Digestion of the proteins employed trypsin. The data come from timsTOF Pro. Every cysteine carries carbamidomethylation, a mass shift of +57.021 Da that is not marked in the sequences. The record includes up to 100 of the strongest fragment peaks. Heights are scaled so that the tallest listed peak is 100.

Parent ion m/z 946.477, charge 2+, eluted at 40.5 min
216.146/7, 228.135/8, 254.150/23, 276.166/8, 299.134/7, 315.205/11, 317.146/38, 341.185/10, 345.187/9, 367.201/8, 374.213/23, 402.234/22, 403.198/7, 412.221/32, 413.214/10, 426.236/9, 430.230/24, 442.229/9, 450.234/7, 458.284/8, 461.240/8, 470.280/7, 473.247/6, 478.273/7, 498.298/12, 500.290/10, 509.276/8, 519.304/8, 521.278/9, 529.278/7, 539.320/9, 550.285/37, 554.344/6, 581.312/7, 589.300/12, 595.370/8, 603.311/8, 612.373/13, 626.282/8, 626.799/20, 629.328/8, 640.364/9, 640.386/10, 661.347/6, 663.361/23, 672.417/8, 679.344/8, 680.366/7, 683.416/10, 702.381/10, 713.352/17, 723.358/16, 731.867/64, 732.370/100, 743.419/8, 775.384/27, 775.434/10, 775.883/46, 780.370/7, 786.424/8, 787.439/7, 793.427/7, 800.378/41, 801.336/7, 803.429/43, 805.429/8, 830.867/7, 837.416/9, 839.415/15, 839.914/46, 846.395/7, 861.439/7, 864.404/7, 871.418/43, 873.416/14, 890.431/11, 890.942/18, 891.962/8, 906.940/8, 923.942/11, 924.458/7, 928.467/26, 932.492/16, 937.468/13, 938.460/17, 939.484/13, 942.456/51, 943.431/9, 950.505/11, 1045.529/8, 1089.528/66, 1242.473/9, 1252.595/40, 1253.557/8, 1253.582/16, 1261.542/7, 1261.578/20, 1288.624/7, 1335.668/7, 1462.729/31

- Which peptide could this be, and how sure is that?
  #1 ITGASPLYFAASYHHTR 0.99

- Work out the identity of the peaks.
  732.370 y12++ 13C
1089.528 y9
731.867 y12++
942.456 y8
775.883 y13++ 13C
871.418 y7
803.429 b8
800.378 y6
1252.595 y10
317.146 TGAS internal
550.285 y4
412.221 b5-H2O
1462.729 y12
775.384 y13++
430.230 b5
254.150 b3-H2O
402.234 a5
626.799 y10++
713.352 y5
932.492 b9-H2O
723.358 y12-NH3++
839.415 y15++
937.468 precursor-H2O++
612.373 a7
950.505 b9
775.434 a8
521.278 PLYF internal
640.364 b7
461.240 SPLY internal
276.166 y2
509.276 b6-H2O
924.458 y8-H2O

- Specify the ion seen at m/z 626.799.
  The ion y10++ gives the peak at m/z 626.799; it corresponds to the last 10 residues (YFAASYHHTR), charge 2+.

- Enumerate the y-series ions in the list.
  y2, y4, y5, y6, y7, y8, y9, y10, y12, y13 and y15.